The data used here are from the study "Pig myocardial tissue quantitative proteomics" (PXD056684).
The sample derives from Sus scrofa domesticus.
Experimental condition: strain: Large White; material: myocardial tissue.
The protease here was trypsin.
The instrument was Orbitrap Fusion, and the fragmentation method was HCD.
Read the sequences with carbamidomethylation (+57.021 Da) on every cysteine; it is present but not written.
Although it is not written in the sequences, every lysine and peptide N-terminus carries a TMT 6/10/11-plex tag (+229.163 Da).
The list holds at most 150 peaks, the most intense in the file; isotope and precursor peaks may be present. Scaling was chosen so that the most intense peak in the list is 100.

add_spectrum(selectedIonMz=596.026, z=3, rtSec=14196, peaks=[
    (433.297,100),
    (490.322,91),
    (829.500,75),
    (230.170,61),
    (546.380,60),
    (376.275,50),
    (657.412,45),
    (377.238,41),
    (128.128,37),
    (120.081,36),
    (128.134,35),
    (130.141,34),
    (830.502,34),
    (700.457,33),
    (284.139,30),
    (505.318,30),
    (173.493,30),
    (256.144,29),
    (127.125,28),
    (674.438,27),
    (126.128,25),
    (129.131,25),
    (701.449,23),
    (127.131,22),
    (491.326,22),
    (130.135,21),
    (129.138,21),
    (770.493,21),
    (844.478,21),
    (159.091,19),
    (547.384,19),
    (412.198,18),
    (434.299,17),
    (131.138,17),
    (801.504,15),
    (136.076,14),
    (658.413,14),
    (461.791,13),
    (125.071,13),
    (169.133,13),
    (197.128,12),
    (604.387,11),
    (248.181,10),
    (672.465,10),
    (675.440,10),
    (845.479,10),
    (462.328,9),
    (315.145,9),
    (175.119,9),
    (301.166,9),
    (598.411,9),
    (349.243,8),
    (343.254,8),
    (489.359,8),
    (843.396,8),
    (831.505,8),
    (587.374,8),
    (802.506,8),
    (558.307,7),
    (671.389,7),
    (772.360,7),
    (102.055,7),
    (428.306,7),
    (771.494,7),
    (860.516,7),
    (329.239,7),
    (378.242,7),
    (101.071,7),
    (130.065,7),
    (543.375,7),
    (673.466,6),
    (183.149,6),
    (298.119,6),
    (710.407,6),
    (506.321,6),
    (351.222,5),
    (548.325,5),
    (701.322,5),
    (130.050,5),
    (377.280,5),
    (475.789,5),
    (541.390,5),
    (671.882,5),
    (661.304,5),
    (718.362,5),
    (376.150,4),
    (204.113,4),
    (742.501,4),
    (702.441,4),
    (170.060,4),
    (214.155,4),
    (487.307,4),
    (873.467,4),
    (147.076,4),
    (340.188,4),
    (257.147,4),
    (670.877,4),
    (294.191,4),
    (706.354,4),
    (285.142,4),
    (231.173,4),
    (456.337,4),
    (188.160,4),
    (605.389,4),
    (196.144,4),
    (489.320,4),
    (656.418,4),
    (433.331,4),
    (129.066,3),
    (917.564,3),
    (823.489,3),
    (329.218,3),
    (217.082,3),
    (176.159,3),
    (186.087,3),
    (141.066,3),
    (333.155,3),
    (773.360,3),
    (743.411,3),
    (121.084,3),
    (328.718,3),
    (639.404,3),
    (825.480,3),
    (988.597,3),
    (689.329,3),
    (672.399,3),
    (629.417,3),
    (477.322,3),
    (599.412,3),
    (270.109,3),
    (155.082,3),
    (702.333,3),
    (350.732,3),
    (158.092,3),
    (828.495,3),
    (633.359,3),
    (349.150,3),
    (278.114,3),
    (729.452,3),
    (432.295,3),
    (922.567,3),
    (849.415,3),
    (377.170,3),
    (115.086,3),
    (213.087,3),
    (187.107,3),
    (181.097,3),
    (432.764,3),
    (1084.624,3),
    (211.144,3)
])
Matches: {"FLPLEPWQIGK": 0.99}
Theoretical neutral mass: 1785.0595 Da
Explained intensity: 68%
Backbone bonds with an ion: 10 of 10
Source protein: D-dopachrome decarboxylase (DDT, A0A8W4FG18)
Protein's organism: Sus scrofa
Residues the ladder does not order: none
Matched peaks: imm(Q) = 101.07, imm(E) = 102.06, imm(F) = 120.08, imm(F) 13C = 121.08, reporter ion = 126.13, reporter ion = 127.13, reporter ion = 127.13, reporter ion = 128.13, reporter ion = 128.13, reporter ion = 129.13, reporter ion = 129.14, reporter ion = 130.14, reporter ion = 130.14, reporter ion = 131.14, imm(W) = 159.09, LP-CO internal = 183.15, LP internal = 211.14, tag ion = 230.17, tag ion 13C = 231.17, PW-CO internal = 256.14, PW-CO internal 13C = 257.15, PW internal = 284.14, PW internal 13C = 285.14, WQ internal = 315.15, PLE internal = 340.19, a1 = 349.24, y1 = 376.28, b1 = 377.24, y1 13C = 377.28, b1 13C = 378.24, PWQ internal = 412.20, y2 = 433.30, y2 13C = 434.30, a2 = 462.33, b2 = 490.32, b2 13C = 491.33, y3 = 546.38, y3 13C = 547.38, b3 = 587.37, y4-NH3 = 657.41, y4-NH3 13C = 658.41, a4 = 672.47, a4 13C = 673.47, y4 = 674.44, y4 13C = 675.44, b4 = 700.46, a5 = 801.50, a5 13C = 802.51, b5 = 829.50, b5 13C = 830.50, b5 13C2 = 831.51, y5 = 860.52